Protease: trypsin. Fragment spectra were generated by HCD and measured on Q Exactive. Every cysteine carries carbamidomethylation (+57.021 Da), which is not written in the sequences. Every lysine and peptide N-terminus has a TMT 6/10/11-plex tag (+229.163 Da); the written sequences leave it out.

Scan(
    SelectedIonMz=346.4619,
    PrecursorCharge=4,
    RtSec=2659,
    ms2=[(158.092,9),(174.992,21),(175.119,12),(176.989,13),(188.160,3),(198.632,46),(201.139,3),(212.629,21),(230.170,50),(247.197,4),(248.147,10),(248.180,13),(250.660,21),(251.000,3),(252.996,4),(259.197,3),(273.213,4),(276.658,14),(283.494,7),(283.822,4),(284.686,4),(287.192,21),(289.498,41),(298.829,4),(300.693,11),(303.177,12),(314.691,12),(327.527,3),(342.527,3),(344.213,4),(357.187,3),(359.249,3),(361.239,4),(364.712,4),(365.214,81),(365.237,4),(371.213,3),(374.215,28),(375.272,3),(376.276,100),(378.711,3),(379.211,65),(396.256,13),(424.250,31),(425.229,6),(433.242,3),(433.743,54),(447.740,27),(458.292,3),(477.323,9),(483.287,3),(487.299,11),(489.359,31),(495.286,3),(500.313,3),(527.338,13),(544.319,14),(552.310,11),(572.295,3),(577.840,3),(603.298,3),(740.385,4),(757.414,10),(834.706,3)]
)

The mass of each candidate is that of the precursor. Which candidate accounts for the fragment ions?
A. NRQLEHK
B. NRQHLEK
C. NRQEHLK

NRQEHLK, choice C. Tally of matched b and y ions: 5 for A, 5 for B and 10 for C.

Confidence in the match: 99%
Fragment annotation: 230.170 = tag ion | 250.660 = b2++ | 298.829 = b5+++ | 314.691 = b3++ | 344.213 = b1 | 359.249 = y1-NH3 | 376.276 = y1 | 379.211 = b4++ | 447.740 = b5++ | 483.287 = b2-NH3 | 489.359 = y2 | 500.313 = b2 | 740.385 = b4-NH3 | 757.414 = b4